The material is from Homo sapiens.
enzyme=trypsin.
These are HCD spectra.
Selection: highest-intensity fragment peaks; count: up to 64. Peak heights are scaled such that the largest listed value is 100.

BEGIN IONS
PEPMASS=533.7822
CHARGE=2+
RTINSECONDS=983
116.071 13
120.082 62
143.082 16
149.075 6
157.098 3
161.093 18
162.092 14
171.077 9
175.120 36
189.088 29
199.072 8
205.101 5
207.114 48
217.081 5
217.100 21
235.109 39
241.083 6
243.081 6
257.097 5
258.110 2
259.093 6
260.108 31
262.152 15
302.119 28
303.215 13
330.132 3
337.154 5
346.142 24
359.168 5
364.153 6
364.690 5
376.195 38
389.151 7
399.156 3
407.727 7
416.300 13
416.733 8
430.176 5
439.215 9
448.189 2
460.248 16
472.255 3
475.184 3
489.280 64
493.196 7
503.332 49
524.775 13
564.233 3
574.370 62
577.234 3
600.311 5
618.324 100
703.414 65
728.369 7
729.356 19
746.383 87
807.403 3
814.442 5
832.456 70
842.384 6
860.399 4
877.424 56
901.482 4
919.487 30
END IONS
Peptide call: FSEEASLKR, very strong
Monoisotopic mass: 1065.5455 Da
Bond coverage: 8 of 8
Neutral mass: 1065.550 Da
Residues whose order the peaks leave open: none
Labelled peaks:
120.082  immonium F
175.120  y1
189.088  internal SE-28
199.072  internal SE-18
207.114  a2
217.081  internal SE
217.100  b2-18
235.109  b2
241.083  internal EE-18
259.093  internal EE
303.215  y2
330.132  internal EEA
346.142  b3-18
364.153  b3
407.727  y7-18(2+)
416.300  y3
416.733  y7(2+)
460.248  y8(2+)
475.184  b4-18
493.196  b4
503.332  y4
524.775  p-18(2+)
564.233  b5
574.370  y5
703.414  y6
814.442  y7-18
832.456  y7
901.482  y8-18
919.487  y8